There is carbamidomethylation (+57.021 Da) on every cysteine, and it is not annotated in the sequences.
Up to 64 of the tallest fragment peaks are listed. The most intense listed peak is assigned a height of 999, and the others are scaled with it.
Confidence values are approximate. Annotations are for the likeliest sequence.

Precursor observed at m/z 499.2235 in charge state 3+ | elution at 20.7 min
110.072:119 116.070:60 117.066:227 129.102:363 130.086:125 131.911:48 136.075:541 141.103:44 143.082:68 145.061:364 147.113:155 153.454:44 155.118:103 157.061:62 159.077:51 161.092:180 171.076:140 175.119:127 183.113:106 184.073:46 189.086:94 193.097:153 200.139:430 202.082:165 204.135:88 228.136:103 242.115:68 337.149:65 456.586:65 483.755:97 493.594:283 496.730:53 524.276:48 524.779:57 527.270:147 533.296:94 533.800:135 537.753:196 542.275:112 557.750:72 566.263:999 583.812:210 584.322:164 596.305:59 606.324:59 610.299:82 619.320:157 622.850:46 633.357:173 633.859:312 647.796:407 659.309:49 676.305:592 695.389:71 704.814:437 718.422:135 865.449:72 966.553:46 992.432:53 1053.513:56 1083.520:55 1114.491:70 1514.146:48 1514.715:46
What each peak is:
a2: 117.07
imm. Y: 136.08
b2: 145.06
internal AS: 159.08
y1: 175.12
b3-H2O: 184.07
b3: 202.08
y9++: 537.75
y10-NH3++: 557.75
y10++: 566.26
y11++: 647.80
y5: 659.31
y12++: 676.31
y13++: 704.81
y10-NH3: 1114.49
Possible peptides: {"SGGYGGSRDYYASR": "99%"}
Formula: C63H90N20O23 | Calculated mass: 1494.6488 Da | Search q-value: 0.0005 | From protein: Cold-inducible RNA-binding protein (Cirbp, P60824) | Position in protein: 132-145 | Organism: Mus musculus | Neutral mass: 1494.649 Da | Residues whose order the peaks leave open: G6-D9, Y10-S13

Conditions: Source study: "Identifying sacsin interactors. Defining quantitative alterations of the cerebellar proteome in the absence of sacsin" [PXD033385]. Species listed for the study: Homo sapiens and Mus musculus. Mouse cerebellum lysed in 8 M urea, in-solution trypsin digestion, label-free nLC-ESI-MS/MS on Orbitrap Exploris 480; sacsin immunoprecipitation eluates from differentiated SH-SY5Y cells analysed on Q Exactive HF. Sample conditions: strain: C57BL/6; material: cerebellum; genotype: Sacs knockout; extract: whole tissue lysate (8 M urea); method: Orbitrap Exploris 480. The digestion used trypsin. MS2 fragmentation method: HCD.